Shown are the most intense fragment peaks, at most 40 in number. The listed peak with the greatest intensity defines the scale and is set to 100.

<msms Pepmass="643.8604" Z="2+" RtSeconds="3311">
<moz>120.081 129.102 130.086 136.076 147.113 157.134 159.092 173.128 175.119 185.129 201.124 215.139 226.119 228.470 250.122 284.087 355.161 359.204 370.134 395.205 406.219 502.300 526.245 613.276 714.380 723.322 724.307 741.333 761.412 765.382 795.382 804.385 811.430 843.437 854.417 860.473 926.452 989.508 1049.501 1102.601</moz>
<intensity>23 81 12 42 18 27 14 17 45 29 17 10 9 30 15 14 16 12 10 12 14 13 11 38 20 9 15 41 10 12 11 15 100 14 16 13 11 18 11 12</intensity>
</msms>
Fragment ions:
mz,ion
129.10,y1-H2O+
130.09,y1-NH3+
147.11,y1+
157.13,a2+
185.13,b2+
250.12,y2+
811.43,b7+
843.44,y7-NH3+
860.47,y7+
989.51,y8+
1102.60,y9+
ID: LALEQQQLICK
Assignment confidence: 99%
Other candidates: none in contention
Monoisotopic mass: 1285.7064 Da
Error: -0.1 ppm
Share of listed intensity explained: 39%
Bonds covered: 6 of 10
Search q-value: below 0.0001
Protein's organism: Homo sapiens
Neutral mass: 1285.706 Da
Probably mixed in: KENNSPEHLKDEVSIIQSMGYR (4+, m/z 644.32): y1+ 175.12, y3+ 395.21, y4+ 526.25, y5+ 613.28, y6+ 741.33, y7+ 854.42, b9+ 1049.50

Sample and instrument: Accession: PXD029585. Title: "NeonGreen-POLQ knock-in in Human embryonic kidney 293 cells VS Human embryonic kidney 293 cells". The sample was sourced from Homo sapiens. Pull-down of endogenously NeonGreen-tagged DNA polymerase theta (Polθ) from nuclear extracts of HEK-293T knock-in cells to identify its binding partners, compared with the same beads incubated in extracts of untagged parental HEK cells. The study addresses how Polθ repairs DNA double-strand breaks in mitosis and interacts with homologous recombination proteins; three independent experiments were analysed. Digested with trypsin. The peptide ions were fragmented by HCD; the mass spectrometer was Orbitrap Exploris 480.